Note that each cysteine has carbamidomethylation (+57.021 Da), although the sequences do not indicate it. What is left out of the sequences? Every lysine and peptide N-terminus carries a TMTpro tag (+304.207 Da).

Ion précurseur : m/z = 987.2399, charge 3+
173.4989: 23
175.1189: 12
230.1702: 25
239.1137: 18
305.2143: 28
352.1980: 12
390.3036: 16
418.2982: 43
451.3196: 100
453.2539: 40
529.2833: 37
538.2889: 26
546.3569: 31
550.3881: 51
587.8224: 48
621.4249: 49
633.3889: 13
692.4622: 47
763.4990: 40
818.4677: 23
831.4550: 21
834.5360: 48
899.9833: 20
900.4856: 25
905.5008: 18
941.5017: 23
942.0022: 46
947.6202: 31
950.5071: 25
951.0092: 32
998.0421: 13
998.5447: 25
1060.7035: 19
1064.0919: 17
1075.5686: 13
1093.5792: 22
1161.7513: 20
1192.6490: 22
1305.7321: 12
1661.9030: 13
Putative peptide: IQSGQSSTVIENIHTIIAAAAVK, 99%
Molecular formula: C118[13C]14H225N31[15N]4O40
Calculated mass: 2958.6999 Da
Precursor mass error: -0.7 ppm
Matched intensity: 78%
Bond coverage: 18 of 22
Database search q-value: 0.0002
Protein: ubiquitinyl hydrolase 1 (Usp24, A0A8I6A2B7)
Position in protein: 478-500
Protein's organism: Rattus norvegicus
Assigned peaks:
internal HT: 239.1137
whole tag: 305.2143
internal IHT: 352.1980
a(1): 390.3036
b(1): 418.2982
y(1): 451.3196
b(2): 546.3569
y(2): 550.3881
y(3): 621.4249
b(3): 633.3889
y(4): 692.4622
y(5): 763.4990
b(5): 818.4677
y(6): 834.5360
b(14)++: 899.9833
b(14)++ iso1: 900.4856
b(6): 905.5008
b(15)-H2O++: 941.5017
b(15)-NH3++: 942.0022
y(7): 947.6202
b(15)++: 950.5071
b(15)++ iso1: 951.0092
b(16)-H2O++: 998.0421
b(16)-NH3++: 998.5447
y(8): 1060.7035
b(8)-H2O: 1075.5686
b(8): 1093.5792
y(9): 1161.7513
b(9): 1192.6490
b(10): 1305.7321
b(13): 1661.9030

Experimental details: Material from Rattus norvegicus was analysed. Conditions of this sample: material: whole brain. Protease: trypsin. Acquisition details: instrument Orbitrap Fusion, fragmentation HCD.